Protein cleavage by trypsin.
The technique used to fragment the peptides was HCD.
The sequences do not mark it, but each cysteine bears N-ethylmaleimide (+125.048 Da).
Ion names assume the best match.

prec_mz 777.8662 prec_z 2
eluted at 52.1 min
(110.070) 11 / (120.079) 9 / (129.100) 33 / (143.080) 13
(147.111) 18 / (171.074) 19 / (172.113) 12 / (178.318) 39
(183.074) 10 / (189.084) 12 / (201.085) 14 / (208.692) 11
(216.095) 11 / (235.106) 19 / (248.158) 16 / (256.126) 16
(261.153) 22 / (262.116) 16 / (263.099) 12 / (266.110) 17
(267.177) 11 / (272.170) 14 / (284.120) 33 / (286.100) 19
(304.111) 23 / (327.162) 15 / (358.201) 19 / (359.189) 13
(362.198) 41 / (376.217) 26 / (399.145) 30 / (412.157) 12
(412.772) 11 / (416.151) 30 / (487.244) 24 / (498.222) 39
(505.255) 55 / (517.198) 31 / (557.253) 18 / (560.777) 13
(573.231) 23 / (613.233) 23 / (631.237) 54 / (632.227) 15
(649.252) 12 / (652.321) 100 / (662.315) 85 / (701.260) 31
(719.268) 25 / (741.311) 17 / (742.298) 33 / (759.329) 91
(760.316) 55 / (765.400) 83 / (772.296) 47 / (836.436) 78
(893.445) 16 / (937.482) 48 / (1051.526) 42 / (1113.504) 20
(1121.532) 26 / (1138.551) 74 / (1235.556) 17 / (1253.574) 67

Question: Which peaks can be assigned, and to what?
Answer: F immonium = 120.079, y1-H2O = 129.100, y1 = 147.111, internal ST-H2O = 171.074, b2-H2O = 183.074, internal ST = 189.084, b2 = 201.085, internal NT = 216.095, y2 = 248.158, b3-H2O = 284.120, internal STD-H2O = 286.100, internal STD = 304.111, y3-H2O = 358.201, y3-NH3 = 359.189, y3 = 376.217, b4-H2O = 399.145, y4-H2O = 487.244, y4 = 505.255, y10-H2O^2 = 560.777, y5 = 652.321, b7-H2O = 701.260, b7 = 719.268, y6 = 765.400, b8-H2O = 772.296, y7 = 836.436, y8 = 937.482, y9 = 1051.526, y10-NH3 = 1121.532, y10 = 1138.551, y11-H2O = 1235.556, y11 = 1253.574

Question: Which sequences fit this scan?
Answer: [Acetyl]-ASTDSNTALFEQTK
Assignment confidence: 99%

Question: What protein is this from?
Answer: Kinetochore protein Sos7 coiled-coil domain-containing protein (AAT19DRAFT_13076, A0A2T0ADI6, Rhodotorula toruloides), residues 70 to 83; it is shared, with other genes numbering 1.

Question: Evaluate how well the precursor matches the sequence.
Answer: Calc. m/z 777.8677, error -2.0 ppm.

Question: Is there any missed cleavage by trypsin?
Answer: Missed sites: 0.

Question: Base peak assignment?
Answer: The m/z 652.321 peak is y5, meaning the last 5 residues (FEQTK), charge 1+.